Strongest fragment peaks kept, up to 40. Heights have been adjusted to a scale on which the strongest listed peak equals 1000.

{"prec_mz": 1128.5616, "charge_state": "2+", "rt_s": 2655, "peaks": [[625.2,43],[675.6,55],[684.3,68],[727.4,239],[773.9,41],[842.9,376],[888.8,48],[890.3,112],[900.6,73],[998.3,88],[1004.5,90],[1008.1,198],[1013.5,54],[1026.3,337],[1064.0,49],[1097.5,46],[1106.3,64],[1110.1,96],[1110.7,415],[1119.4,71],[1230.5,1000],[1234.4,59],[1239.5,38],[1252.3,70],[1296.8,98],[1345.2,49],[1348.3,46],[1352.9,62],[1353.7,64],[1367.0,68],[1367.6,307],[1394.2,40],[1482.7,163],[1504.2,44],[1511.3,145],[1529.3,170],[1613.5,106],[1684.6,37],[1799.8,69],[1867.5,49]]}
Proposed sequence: ETLLDAMDHPENYPQLTIR (confidence 0.99)
Calculated mass: 2255.0892 Da; Precursor mass error: +8.6 ppm; Organism: Trichococcus patagoniensis; Order taken from the database: P10-E11, P14-L16, T17-R19
Fragment ions:
* 1230.5 = y_10
* 842.9 = y_14++
* 1026.3 = b_9
* 1367.6 = y_11
* 727.4 = y_6
* 1008.1 = b_9-H2O
* 1529.3 = b_13
* 1482.7 = y_12
* 890.3 = y_7
* 1613.5 = y_13
* 1004.5 = y_8
* 998.3 = a_9
* 900.6 = y_15++
* 1119.4 = precursor-H2O++
* 1252.3 = b_11
* 1799.8 = y_15
* 684.3 = y_11++
* 1234.4 = b_11-H2O
* 1013.5 = y_17++
* 1064.0 = y_18++
* 1867.5 = b_16
* 1348.3 = b_12-H2O
* 625.2 = b_6-H2O
* 1684.6 = y_14

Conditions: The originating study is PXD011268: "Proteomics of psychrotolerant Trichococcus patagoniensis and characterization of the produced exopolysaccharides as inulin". The analysed material came from Trichococcus patagoniensis. Sample details: strain: DSM 18806T; material: cells; treatment: growth at 0 °C; extract: French press lysate, in-gel tryptic digest; fraction: gel slice b. enzyme=trypsin. Mass spectrometer: LTQ Orbitrap. Fragmentation method: CID. Fragment masses are of low resolution, good to about 0.5 m/z.